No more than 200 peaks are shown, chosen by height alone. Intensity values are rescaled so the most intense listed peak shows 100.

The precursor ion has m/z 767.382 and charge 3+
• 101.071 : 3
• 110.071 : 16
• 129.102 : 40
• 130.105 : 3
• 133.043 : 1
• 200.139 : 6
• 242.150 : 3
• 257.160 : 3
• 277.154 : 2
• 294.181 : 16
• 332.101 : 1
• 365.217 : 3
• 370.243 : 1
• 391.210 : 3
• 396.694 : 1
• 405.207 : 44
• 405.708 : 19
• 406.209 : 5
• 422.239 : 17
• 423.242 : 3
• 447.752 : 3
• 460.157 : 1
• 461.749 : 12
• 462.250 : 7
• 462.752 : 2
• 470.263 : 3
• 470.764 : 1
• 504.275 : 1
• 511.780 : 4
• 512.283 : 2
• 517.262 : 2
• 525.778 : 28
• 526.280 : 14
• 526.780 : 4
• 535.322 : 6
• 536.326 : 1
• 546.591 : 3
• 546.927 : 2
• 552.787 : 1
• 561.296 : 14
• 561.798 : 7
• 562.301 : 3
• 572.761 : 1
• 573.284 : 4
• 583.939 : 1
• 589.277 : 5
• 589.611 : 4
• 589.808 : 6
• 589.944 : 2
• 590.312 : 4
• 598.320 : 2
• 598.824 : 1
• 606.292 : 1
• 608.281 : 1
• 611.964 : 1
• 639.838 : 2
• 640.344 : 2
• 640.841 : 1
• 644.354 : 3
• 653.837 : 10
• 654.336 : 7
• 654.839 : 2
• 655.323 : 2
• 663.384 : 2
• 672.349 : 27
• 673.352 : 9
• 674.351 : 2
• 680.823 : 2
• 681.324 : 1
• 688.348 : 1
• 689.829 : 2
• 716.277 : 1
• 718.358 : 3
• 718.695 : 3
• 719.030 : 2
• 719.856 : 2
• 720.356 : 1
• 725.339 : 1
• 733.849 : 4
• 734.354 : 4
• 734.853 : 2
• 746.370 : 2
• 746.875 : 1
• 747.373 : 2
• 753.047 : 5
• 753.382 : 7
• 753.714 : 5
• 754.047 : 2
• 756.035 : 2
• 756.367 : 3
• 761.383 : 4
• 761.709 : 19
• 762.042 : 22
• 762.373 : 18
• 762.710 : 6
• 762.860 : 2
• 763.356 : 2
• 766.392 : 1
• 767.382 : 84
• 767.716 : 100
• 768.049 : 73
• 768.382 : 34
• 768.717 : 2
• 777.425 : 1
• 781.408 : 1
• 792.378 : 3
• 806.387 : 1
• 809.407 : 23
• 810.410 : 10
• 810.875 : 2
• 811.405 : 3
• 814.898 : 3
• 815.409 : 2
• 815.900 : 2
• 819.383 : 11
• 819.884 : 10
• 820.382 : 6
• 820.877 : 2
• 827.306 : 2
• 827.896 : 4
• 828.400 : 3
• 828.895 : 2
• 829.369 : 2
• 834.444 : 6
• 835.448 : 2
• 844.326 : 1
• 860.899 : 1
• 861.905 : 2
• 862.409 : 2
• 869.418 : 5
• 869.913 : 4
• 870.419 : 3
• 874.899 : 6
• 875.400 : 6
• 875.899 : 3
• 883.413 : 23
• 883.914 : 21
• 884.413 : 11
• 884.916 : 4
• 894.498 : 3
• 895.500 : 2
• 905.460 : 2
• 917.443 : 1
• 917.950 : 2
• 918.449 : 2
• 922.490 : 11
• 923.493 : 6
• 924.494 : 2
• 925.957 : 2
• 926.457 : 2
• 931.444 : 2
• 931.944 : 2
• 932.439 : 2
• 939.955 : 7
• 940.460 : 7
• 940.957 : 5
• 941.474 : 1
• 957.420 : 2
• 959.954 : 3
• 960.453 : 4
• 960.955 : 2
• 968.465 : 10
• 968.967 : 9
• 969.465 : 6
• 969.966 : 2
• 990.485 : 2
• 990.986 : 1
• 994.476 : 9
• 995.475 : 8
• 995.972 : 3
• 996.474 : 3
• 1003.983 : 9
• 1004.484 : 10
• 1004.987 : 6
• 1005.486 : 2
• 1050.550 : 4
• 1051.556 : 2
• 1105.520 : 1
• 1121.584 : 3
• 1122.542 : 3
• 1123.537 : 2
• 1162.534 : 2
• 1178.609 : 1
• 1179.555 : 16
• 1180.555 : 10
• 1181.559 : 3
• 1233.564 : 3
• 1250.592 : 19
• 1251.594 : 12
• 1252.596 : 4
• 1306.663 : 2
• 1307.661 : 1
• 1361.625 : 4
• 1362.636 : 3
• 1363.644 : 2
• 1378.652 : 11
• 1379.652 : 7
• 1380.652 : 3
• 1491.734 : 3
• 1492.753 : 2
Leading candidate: [+43.0058]-MREIVHLQAGQC[+57.0215]GNQIGAKF
Estimated confidence: low
Could also be: [+43.0058]-MREIVHIQAGQC[+57.0215]GNQIGAKF (low)
Measured neutral mass: 2299.124 Da
Peaks accounted for, assuming the first: 101.07 (imm Q) | 110.07 (imm H) | 133.04 (imm C(cam)) | 200.14 (int. AK) | 242.15 (int. LQ) | 257.16 (int. GAK) | 277.15 (y2-NH3) | 294.18 (y2) | 332.10 (int. C[+57.0215]GN) | 365.22 (y3) | 370.24 (int. IGAK) | 396.69 (b6-NH3++) | 405.21 (b6++) | 405.71 (b6++ isotope) | 406.21 (b6++ 2nd isotope) | 422.24 (y4) | 423.24 (y4 isotope) | 460.16 (int. QC[+57.0215]GN) | 461.75 (b7++) | 462.25 (b7++ isotope) | 462.75 (b7++ 2nd isotope) | 517.26 (b8-NH3++) | 525.78 (b8++) | 526.28 (b8++ isotope) | 526.78 (b8++ 2nd isotope) | 535.32 (y5) | 536.33 (y5 isotope) | 552.79 (b9-NH3++) | 561.30 (b9++) | 561.80 (b9++ isotope) | 562.30 (b9++ 2nd isotope) | 573.28 (b4) | 589.81 (b10++) | 590.31 (b10++ isotope) | 644.35 (a5) | 653.84 (b11++) | 654.34 (b11++ isotope) | 654.84 (b11++ 2nd isotope) | 655.32 (b5-NH3) | 663.38 (y6) | 672.35 (b5) | 673.35 (b5 isotope) | 674.35 (b5 2nd isotope) | 689.83 (y13++) | 725.34 (b12-NH3++) | 733.85 (b12++) | 734.35 (b12++ isotope) | 734.85 (b12++ 2nd isotope) | 746.37 (y14++) | 746.88 (y14++ isotope) | 747.37 (y14++ 2nd isotope) | 761.38 (precursor-H2O+++) | 761.71 (precursor-NH3+++) | 762.04 (precursor-NH3+++ isotope) | 762.37 (precursor-NH3+++ 2nd isotope) | 762.71 (precursor-NH3+++ 3rd isotope) | 767.38 (precursor+++) | 767.72 (precursor+++ isotope) | 768.05 (precursor+++ 2nd isotope) | 768.38 (precursor+++ 3rd isotope) | 777.43 (y7) | 781.41 (a6) | 792.38 (b6-NH3) | 806.39 (y15-NH3++) | 809.41 (b6) | 810.41 (b6 isotope) | 810.88 (b14-NH3++) | 814.90 (y15++) | 819.38 (b14++) | 819.88 (b14++ isotope) | 820.38 (b14++ 2nd isotope) | 820.88 (b14++ 3rd isotope) | 834.44 (y8) | 835.45 (y8 isotope) | 874.90 (b15-NH3++) | 875.40 (b15-NH3++ isotope) | 875.90 (b15-NH3++ 2nd isotope) | 883.41 (b15++) | 883.91 (b15++ isotope) | 884.41 (b15++ 2nd isotope) | 884.92 (b15++ 3rd isotope) | 894.50 (a7) | 895.50 (a7 isotope) | 905.46 (b7-NH3) | 922.49 (b7) | 923.49 (b7 isotope) | 924.49 (b7 2nd isotope) | 931.44 (b16-NH3++) | 931.94 (b16-NH3++ isotope) | 932.44 (b16-NH3++ 2nd isotope) | 939.96 (b16++) | 940.46 (b16++ isotope) | 940.96 (b16++ 2nd isotope) | 959.95 (b17-NH3++) | 960.45 (b17-NH3++ isotope) | 960.96 (b17-NH3++ 2nd isotope) | 968.47 (b17++) | 968.97 (b17++ isotope) | 969.47 (b17++ 2nd isotope) | 969.97 (b17++ 3rd isotope) | 994.48 (y9) | 995.48 (y9 isotope) | 996.47 (y9 2nd isotope) | 1003.98 (b18++) | 1004.48 (b18++ isotope) | 1004.99 (b18++ 2nd isotope) | 1005.49 (b18++ 3rd isotope) | 1050.55 (b8) | 1051.56 (b8 isotope) | 1121.58 (b9) | 1122.54 (y10) | 1123.54 (y10 isotope) | 1162.53 (y11-NH3) | 1178.61 (b10) | 1179.56 (y11) | 1180.56 (y11 isotope) | 1181.56 (y11 2nd isotope) | 1233.56 (y12-NH3) | 1250.59 (y12) | 1251.59 (y12 isotope) | 1252.60 (y12 2nd isotope) | 1306.66 (b11) | 1307.66 (b11 isotope) | 1361.63 (y13-NH3) | 1362.64 (y13-NH3 isotope) | 1363.64 (y13-NH3 2nd isotope) | 1378.65 (y13) | 1379.65 (y13 isotope) | 1380.65 (y13 2nd isotope) | 1491.73 (y14)

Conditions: Source organism: Homo sapiens. The data were collected using HCD fragmentation.